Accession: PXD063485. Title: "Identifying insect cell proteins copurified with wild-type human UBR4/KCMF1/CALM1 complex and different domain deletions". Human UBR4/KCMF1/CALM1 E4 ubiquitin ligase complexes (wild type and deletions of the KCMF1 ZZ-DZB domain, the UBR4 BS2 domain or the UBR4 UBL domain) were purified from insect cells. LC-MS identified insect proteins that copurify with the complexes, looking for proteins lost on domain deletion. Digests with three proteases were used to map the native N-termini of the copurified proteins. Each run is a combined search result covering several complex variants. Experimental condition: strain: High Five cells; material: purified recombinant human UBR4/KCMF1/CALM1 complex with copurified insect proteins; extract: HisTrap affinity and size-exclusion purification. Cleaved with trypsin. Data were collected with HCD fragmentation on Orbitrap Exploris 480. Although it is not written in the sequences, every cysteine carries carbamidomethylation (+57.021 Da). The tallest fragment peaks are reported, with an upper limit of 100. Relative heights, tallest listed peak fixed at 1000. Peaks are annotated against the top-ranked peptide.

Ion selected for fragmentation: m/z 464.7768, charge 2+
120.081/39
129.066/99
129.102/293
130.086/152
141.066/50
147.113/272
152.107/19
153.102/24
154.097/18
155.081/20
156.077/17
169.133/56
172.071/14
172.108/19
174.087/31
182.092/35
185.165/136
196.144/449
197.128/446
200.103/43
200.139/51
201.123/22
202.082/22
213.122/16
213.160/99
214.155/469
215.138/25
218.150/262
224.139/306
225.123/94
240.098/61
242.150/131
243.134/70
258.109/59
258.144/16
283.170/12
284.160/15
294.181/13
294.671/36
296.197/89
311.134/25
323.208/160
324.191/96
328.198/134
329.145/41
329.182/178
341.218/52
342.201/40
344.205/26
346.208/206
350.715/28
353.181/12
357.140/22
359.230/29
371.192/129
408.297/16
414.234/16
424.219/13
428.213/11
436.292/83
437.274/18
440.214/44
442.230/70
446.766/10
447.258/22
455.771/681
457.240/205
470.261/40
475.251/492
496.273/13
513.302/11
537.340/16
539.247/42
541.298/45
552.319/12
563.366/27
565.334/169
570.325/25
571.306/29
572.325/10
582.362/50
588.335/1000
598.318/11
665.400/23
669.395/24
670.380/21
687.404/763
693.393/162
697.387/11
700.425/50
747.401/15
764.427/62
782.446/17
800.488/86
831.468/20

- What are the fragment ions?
  129.102: y_1-H2O, 130.086: y_1-NH3, 147.113: y_1, 172.108: internal-QA-CO, 185.165: internal-LV-CO, 200.103: internal-QA, 200.139: y_2-H2O, 201.123: y_2-NH3, 213.160: internal-LV, 214.155: a_2, 215.138: internal-LE-CO, 218.150: y_2, 224.139: b_2-H2O, 225.123: b_2-NH3, 240.098: internal-EQ-H2O, 242.150: b_2, 243.134: internal-LE, 258.109: internal-EQ, 294.671: y_5^2, 311.134: internal-EQA-H2O, 323.208: b_3-H2O, 324.191: b_3-NH3, 328.198: y_3-H2O, 329.145: internal-EQA, 329.182: y_3-NH3, 341.218: b_3, 342.201: internal-VLE, 344.205: y_6^2, 346.208: y_3, 353.181: internal-LEQ-H2O, 371.192: internal-LEQ, 436.292: b_4-H2O, 437.274: b_4-NH3, 442.230: internal-LEQA, 455.771: parent-H2O^2, 457.240: y_4-H2O, 470.261: internal-VLEQ, 475.251: y_4, 565.334: b_5-H2O, 570.325: y_5-H2O, 571.306: y_5-NH3, 588.335: y_5, 669.395: y_6-H2O, 670.380: y_6-NH3, 687.404: y_6, 693.393: b_6-H2O, 764.427: b_7-H2O, 782.446: b_7, 800.488: y_7

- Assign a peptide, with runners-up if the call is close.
  * QLVLEQAK | 0.99

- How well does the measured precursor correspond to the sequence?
  The theoretical value, m/z 464.7767, yields a relative error of +0.1 ppm.

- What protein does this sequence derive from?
  Rab GTPase-binding effector protein 1 isoform X1 (LOC113502180, A0A7E5WFD3), residues 228 to 235.

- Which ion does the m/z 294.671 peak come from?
  m/z 294.671 is due to y_5^2, that is, the last 5 residues (LEQAK), charge 2+.

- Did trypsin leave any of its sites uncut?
  Count: 0.